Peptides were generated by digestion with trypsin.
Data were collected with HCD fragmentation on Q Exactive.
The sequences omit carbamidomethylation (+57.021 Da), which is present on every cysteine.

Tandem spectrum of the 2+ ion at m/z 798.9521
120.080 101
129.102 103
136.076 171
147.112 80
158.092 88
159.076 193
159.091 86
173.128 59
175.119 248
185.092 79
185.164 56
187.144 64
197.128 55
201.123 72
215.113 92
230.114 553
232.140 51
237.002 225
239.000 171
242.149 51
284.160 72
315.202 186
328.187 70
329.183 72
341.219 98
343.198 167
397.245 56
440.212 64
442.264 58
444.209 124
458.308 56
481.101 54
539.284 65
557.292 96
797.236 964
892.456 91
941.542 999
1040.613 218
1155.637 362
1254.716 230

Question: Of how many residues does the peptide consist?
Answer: Number of residues: 16.

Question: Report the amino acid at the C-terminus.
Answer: The residue is arginine (R).

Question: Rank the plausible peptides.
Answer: TGAIVDVPVGTELLGR
Conf.: 0.99

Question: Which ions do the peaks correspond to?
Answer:
175.119	y1
232.140	y2
458.308	y4
941.542	y9
1040.613	y10
1155.637	y11
1254.716	y12
159.076	b2
230.114	b3
343.198	b4
442.264	b5
557.292	b6
158.092	y1-NH3
215.113	y2-NH3
539.284	b6-H2O
315.202	a4
197.128	internal VP
242.149	internal GAI
328.187	internal IVD
341.219	internal GAIV

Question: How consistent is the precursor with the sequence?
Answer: Theoretical m/z = 798.9514, thus error = +0.9 ppm.